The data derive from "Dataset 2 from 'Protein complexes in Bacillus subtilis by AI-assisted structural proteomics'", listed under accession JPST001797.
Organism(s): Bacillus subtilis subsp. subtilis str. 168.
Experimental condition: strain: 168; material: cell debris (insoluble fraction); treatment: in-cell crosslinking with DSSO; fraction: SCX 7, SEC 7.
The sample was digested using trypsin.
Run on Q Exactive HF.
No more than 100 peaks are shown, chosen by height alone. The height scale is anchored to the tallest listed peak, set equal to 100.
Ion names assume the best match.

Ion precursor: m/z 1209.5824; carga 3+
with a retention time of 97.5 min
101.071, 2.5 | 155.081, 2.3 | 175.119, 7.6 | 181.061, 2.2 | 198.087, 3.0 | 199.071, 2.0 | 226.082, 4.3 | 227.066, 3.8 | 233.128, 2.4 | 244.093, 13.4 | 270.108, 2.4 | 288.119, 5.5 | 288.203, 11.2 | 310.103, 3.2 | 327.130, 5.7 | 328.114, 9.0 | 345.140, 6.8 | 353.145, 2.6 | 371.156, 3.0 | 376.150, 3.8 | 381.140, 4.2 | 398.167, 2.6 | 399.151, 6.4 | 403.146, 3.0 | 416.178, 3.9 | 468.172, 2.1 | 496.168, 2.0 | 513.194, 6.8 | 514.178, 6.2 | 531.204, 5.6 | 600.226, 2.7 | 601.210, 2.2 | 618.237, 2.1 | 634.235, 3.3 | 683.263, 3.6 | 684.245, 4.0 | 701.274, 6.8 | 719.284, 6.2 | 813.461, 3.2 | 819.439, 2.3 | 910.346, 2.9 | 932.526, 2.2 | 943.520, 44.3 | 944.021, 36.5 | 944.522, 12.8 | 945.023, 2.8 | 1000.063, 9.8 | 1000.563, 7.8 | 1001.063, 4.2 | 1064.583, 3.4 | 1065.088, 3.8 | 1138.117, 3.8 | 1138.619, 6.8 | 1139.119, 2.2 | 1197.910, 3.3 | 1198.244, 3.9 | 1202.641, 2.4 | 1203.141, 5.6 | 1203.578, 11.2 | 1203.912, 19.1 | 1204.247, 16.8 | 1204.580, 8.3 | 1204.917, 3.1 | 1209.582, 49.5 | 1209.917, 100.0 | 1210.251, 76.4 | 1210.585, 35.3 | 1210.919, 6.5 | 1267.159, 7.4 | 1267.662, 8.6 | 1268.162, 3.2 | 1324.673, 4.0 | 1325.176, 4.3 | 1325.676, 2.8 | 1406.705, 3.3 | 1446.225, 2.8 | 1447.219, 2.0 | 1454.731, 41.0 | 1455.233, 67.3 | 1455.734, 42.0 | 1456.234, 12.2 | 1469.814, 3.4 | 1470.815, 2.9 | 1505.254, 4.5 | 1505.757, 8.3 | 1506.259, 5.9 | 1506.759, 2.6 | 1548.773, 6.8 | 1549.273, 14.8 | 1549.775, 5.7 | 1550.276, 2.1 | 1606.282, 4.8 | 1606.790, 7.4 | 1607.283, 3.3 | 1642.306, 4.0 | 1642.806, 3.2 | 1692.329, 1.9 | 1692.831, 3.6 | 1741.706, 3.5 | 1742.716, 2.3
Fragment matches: 175.119 y1+, 288.203 y2+, 819.439 y7+, 932.526 y8+, 1469.814 y13+, 813.461 y14++, 943.520 y16++, 1000.063 y17++, 1064.583 y18++, 1138.117 y19++, 1202.641 y20++, 1267.159 y21++, 1324.673 y22++, 1454.731 y24++, 1505.254 y25++, 1548.773 y26++, 1606.282 y27++, 1692.329 y29++, 244.093 b2+, 345.140 b3+, 416.178 b4+, 531.204 b5+, 618.237 b6+, 719.284 b7+, 1741.706 b15+, 1446.225 y24-NH3++, 226.082 b2-H2O+, 227.066 b2-NH3+, 327.130 b3-H2O+, 328.114 b3-NH3+, 398.167 b4-H2O+, 399.151 b4-NH3+, 513.194 b5-H2O+, 514.178 b5-NH3+, 600.226 b6-H2O+, 601.210 b6-NH3+, 701.274 b7-H2O+, 101.071 a1+, 1203.578 prec-H2O+++, 1209.582 prec+++, 270.108 DTA-H2O internal, 288.119 DTA internal, 376.150 PYD internal, 403.146 DTAD internal, 634.235 PYDEE internal, 944.021 y16++ isotope, 944.522 y16++ 2nd isotope, 945.023 y16++ 3rd isotope, 1000.563 y17++ isotope, 1001.063 y17++ 2nd isotope, 1065.088 y18++ isotope, 1138.619 y19++ isotope, 1139.119 y19++ 2nd isotope, 1203.141 y20++ isotope, 1203.912 prec-H2O+++ isotope, 1204.247 prec-H2O+++ 2nd isotope, 1204.580 prec-H2O+++ 3rd isotope, 1209.917 prec+++ isotope, 1210.251 prec+++ 2nd isotope, 1210.585 prec+++ 3rd isotope, 1267.662 y21++ isotope, 1268.162 y21++ 2nd isotope, 1325.176 y22++ isotope, 1325.676 y22++ 2nd isotope, 1455.233 y24++ isotope, 1455.734 y24++ 2nd isotope, 1456.234 y24++ 3rd isotope, 1470.815 y13+ isotope, 1505.757 y25++ isotope, 1506.259 y25++ 2nd isotope, 1506.759 y25++ 3rd isotope, 1549.273 y26++ isotope, 1549.775 y26++ 2nd isotope, 1550.276 y26++ 3rd isotope, 1606.790 y27++ isotope, 1607.283 y27++ 2nd isotope, 1692.831 y29++ isotope, 1742.716 b15+ isotope
Peptide call: QDTADSTPYDEEFEIPYRPNLNVISALMEIR, 99%
Chemical formula: C159H244N40O55S; Calculated mass: 3625.7246 Da; Precursor mass error: +0.2 ppm; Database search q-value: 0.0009